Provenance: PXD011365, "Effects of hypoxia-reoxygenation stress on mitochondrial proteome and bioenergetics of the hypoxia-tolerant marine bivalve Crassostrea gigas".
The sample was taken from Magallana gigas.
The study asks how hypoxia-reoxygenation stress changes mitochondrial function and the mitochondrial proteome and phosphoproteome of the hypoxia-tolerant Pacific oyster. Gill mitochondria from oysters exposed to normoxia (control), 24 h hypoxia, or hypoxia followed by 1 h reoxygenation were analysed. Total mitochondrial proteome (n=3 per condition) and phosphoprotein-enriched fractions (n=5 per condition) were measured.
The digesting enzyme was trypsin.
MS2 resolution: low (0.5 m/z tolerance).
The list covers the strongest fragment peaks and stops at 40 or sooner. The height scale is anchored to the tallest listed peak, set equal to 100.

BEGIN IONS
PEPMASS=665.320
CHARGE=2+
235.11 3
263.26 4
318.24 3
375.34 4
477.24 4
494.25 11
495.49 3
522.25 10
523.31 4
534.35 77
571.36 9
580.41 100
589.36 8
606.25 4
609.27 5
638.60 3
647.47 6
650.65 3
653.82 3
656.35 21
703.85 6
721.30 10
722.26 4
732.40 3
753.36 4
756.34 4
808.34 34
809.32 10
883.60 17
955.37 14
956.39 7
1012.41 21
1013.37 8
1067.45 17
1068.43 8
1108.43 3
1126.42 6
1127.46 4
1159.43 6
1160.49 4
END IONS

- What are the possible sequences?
  * GIFGFSDSDSIGK - 99%

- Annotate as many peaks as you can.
  y6: 606.25
y7: 721.30
y8: 808.34
y9: 955.37
y10: 1012.41
y11: 1159.43
y11 2+: 580.41
b3: 318.24
b5: 522.25
b6: 609.27
b11: 1126.42
y6-NH3: 589.36
y11-H2O 2+: 571.36
b11-H2O: 1108.43
a5: 494.25
precursor-H2O 2+: 656.35
b5 iso1: 523.31
y7 iso1: 722.26
y8 iso1: 809.32
y9 iso1: 956.39
b11 iso1: 1127.46
y11 iso1: 1160.49

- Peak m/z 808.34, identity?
  m/z 808.34 corresponds to y8, i.e. the last 8 residues (SDSDSIGK), charge 1+.